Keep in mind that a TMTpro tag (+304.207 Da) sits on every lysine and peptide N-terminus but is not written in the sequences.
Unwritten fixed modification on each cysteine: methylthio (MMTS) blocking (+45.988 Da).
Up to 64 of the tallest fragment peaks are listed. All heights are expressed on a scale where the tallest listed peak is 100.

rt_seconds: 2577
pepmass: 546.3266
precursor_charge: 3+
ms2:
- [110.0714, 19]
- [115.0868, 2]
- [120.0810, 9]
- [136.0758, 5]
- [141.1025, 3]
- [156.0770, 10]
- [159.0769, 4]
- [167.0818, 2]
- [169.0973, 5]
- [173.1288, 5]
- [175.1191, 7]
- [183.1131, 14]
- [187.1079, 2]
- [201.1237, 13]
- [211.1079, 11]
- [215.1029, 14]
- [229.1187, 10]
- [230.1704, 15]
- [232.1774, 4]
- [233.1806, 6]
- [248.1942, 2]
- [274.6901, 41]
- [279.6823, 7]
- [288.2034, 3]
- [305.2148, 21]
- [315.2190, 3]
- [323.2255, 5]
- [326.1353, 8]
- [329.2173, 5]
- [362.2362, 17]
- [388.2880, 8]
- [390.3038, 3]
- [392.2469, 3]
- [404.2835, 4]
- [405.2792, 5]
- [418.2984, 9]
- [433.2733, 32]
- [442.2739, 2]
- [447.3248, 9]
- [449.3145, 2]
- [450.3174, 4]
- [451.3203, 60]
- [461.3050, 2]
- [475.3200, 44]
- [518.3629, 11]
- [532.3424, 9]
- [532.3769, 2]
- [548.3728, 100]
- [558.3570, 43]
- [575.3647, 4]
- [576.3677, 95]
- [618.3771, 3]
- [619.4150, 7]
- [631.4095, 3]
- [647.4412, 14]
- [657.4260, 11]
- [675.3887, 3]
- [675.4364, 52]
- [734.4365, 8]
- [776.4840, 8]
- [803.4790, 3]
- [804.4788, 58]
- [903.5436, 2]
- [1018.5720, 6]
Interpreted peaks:
mz,ion
451.3203,y1 +K
548.3728,y2 +P
274.6901,y2++
619.4150,y3 +A
734.4365,y4 +D
362.2362,b1 +G
475.3200,b2 +L
576.3677,b3 +T
675.4364,b4 +V
804.4788,b5 +E
903.5436,b6 +V
1018.5720,b7 +D
558.3570,b3-H2O
657.4260,b4-H2O
447.3248,a2
647.4412,a4
776.4840,a5
141.1025,int. AP-CO
169.0973,int. AP
173.1288,int. TV-CO
183.1131,int. TV-H2O
187.1079,int. VD-CO
201.1237,int. TV
211.1079,int. VE-H2O
215.1029,int. VD
229.1187,int. VE
305.2148,whole tag
Plausible peptides:
#1 GLTVEVDAPK | 99%
Modified residues: only the fixed ones; Calculated mass: 1635.9693 Da; Explained intensity: 75%; Bond coverage: 9 of 9; Source protein: Keratin, type I cytoskeletal 18 (KRT18, P05783); Protein's organism: Homo sapiens; Observed mass: 1635.958 Da; Termini: one end was not made by the enzyme

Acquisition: The sample is from Homo sapiens. Sample conditions: strain: LNCaP; material: nuclear lysate. Digestion: trypsin. The peptide ions were fragmented by HCD; the mass spectrometer was Orbitrap Exploris 480.